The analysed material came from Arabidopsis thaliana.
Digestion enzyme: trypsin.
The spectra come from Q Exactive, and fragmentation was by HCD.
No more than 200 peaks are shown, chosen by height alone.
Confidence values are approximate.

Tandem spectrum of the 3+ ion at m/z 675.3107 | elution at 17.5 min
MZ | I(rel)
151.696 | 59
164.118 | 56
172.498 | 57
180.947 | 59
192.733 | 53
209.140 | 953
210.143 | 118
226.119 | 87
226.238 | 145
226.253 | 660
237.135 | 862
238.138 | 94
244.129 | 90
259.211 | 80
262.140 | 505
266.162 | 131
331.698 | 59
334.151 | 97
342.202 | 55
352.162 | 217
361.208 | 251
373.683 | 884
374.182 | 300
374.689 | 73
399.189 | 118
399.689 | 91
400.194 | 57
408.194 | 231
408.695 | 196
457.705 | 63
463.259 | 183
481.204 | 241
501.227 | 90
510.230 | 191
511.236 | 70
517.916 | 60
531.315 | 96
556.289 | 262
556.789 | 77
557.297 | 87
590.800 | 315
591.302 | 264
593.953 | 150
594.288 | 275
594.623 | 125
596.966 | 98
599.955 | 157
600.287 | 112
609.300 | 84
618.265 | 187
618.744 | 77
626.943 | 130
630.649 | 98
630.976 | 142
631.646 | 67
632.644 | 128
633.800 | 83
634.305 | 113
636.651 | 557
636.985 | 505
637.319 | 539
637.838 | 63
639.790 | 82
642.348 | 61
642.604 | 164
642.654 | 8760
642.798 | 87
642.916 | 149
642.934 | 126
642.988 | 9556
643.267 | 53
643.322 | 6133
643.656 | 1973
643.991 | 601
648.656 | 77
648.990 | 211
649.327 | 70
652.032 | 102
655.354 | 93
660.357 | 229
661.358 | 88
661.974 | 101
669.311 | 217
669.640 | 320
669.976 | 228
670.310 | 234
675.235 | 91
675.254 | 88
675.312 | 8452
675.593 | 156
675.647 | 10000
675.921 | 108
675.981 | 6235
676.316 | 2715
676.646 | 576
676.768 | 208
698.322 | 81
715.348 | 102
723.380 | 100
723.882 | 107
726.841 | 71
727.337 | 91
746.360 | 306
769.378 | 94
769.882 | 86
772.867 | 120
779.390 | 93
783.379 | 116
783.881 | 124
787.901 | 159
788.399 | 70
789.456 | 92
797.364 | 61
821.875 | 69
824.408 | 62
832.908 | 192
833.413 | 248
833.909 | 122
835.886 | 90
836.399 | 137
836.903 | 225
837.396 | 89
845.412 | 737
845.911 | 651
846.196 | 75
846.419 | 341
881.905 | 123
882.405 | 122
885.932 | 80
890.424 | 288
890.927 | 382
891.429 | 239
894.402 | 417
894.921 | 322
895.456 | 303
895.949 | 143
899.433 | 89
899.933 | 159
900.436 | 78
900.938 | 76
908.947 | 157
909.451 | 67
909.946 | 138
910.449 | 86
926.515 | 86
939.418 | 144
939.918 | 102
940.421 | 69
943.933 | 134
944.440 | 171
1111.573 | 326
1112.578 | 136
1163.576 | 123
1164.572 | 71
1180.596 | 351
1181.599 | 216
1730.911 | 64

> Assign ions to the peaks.
* 262.140 = y2
* 361.208 = y3
* 531.315 = y5
* 266.162 = y5^2
* 660.357 = y6
* 463.259 = y8^2
* 1111.573 = y10
* 556.289 = y10^2
* 639.790 = y11^2
* 894.402 = y15^2
* 943.933 = y16^2
* 237.135 = b2
* 352.162 = b3
* 481.204 = b4
* 618.265 = b5
* 746.360 = b6
* 373.683 = b6^2
* 618.744 = b10^2
* 881.905 = b15^2
* 939.418 = b16^2
* 244.129 = y2-H2O
* 642.348 = y6-H2O
* 1180.596 = y11-H3PO4
* 590.800 = y11-H3PO4^2
* 723.380 = y13-H3PO4^2
* 787.901 = y14-H3PO4^2
* 845.412 = y15-H3PO4^2
* 334.151 = b3-H2O
* 408.194 = b7-H3PO4^2
* 501.227 = b9-H3PO4^2
* 633.800 = b11-H3PO4^2
* 698.322 = b12-H3PO4^2
* 726.841 = b13-H3PO4^2
* 783.379 = b14-H3PO4^2
* 832.908 = b15-H3PO4^2
* 890.424 = b16-H3PO4^2
* 209.140 = a2
* 642.654 = prec-H3PO4^3
* 669.311 = prec-H2O^3
* 669.640 = prec-NH3^3
* 675.312 = prec^3
* 510.230 = internal-DEHK
* 210.143 = a2 M+1
* 238.138 = b2 M+1
* 374.182 = b6^2 M+1
* 408.695 = b7-H3PO4^2 M+1
* 511.236 = internal-DEHK M+1
* 556.789 = y10^2 M+1
* 591.302 = y11-H3PO4^2 M+1
* 634.305 = b11-H3PO4^2 M+1
* 661.358 = y6 M+1
* 669.976 = prec-NH3^3 M+1
* 670.310 = prec-NH3^3 M+2
* 675.647 = prec^3 M+1
* 675.981 = prec^3 M+2
* 676.316 = prec^3 M+3
* 723.882 = y13-H3PO4^2 M+1
* 727.337 = b13-H3PO4^2 M+1
* 783.881 = b14-H3PO4^2 M+1
* 788.399 = y14-H3PO4^2 M+1
* 833.413 = b15-H3PO4^2 M+1
* 833.909 = b15-H3PO4^2 M+2
* 845.911 = y15-H3PO4^2 M+1
* 846.419 = y15-H3PO4^2 M+2
* 882.405 = b15^2 M+1
* 890.927 = b16-H3PO4^2 M+1
* 891.429 = b16-H3PO4^2 M+2
* 939.918 = b16^2 M+1
* 940.421 = b16^2 M+2
* 944.440 = y16^2 M+1
* 1112.578 = y10 M+1
* 1181.599 = y11-H3PO4 M+1

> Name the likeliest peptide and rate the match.
HVDEHKS[Phospho]GEHKEGIVDK (confidence 99%)

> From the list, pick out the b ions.
b2, b3, b4, b5, b6, b10, b15 and b16.